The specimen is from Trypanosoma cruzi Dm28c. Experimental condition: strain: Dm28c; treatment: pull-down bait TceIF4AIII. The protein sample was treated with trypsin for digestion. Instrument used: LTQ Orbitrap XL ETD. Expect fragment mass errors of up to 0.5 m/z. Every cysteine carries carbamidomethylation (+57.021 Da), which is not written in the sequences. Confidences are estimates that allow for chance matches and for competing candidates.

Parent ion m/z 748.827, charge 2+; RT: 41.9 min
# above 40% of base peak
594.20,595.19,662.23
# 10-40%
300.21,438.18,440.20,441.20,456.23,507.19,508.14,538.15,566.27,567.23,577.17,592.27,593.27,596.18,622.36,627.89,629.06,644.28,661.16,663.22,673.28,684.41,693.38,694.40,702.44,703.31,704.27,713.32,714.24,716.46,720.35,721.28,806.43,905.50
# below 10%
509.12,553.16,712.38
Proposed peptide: TADGSCVLADMSNR - confident
Elemental formula: C57H97N19O24S2
Explained intensity: 18%
Cleavages seen: 5 of 13
Source protein: Immunodominant antigen (TCDM_05424, V5AYZ2)
Precursor neutral mass: 1495.639 Da
Order not fixed by the main ion series: T1-C6, M11-R14
Explained peaks:
mz,ion
507.19,y4
592.27,b6
622.36,y5
673.28,b7-H2O
693.38,y6
694.40,y6 isotope
806.43,y7
905.50,y8